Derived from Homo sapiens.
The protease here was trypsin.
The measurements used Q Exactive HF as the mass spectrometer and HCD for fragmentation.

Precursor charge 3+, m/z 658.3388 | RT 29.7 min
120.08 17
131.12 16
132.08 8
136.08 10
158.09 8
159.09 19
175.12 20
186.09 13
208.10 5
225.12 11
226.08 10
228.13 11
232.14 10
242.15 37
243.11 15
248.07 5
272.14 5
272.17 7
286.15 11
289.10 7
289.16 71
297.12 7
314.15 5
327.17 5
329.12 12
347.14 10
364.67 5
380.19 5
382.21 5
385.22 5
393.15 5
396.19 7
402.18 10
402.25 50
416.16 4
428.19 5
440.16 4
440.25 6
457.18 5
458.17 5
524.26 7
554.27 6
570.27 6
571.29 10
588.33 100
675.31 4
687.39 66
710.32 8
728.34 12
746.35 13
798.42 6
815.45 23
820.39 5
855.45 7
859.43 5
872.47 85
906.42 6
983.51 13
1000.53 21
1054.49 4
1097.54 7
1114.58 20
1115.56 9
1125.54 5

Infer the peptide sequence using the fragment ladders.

Taking the precursor at m/z 658.3388 with its charge of 3+, we get a neutral mass of 1971.995 Da.

y series | from C-terminus | start H2O + H+ (19.018):
y1 175.12: +156.10 = R
y2 232.14: +57.02 = G
y3 289.16: +57.02 = G
y4 402.25: +113.09 = L/I
y5 588.33: +186.08 = W
y6 687.39: +99.06 = V
y7 815.45: +128.06 = Q
y8 872.47: +57.02 = G
y9 1000.53: +128.06 = Q
y10 1114.58: +114.05 = N
Last y ion to MH+: 858.42 = a gap, left open

With a proton (1.007) as the starting point, the b ladder from the N-terminus reads:
b2 242.15: +241.14 = tentatively L/I + Q, order unknown
b3 402.18: +160.03 = C(+57.02)
b? 675.31: +273.13 = tentatively C(+57.02) + L/I, or S + W, order unknown
b? 746.35: +71.04 = A
b? 859.43: +113.08 = L/I

Sequence with mass gaps: (241.14 Da)C[+57.0215](273.13 Da)ALNQGQVWLGGR. Read L as L or I.

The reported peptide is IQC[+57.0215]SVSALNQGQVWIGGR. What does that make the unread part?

IQ accounts for the 241.14 gap (calc. 241.143).
SVS accounts for the 273.13 gap (calc. 273.132).
Its calculated mass is 1971.995 Da, and the precursor gives 1971.995.

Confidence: 99%
Interpreted peaks:
  175.12 y1
  232.14 y2
  289.16 y3
  402.25 y4
  588.33 y5
  687.39 y6
  815.45 y7
  872.47 y8
  1000.53 y9
  1114.58 y10
  242.15 b2
  402.18 b3
  675.31 b6
  746.35 b7
  859.43 b8
  158.09 y1-NH3
  272.14 y3-NH3
  385.22 y4-NH3
  286.15 y5-NH3(2+)
  798.42 y7-NH3
  855.45 y8-NH3
  983.51 y9-NH3
  1097.54 y10-NH3
  225.12 b2-NH3
  570.27 b5-H2O
  728.34 b7-H2O
  186.09 internal QG
  228.13 internal LN
  243.11 internal NQ
  248.07 internal C[+57.0215]S
  289.10 internal QC[+57.0215]
  314.15 internal QGQ
  347.14 internal C[+57.0215]SV
  428.19 internal NQGQ
  159.09 immonium W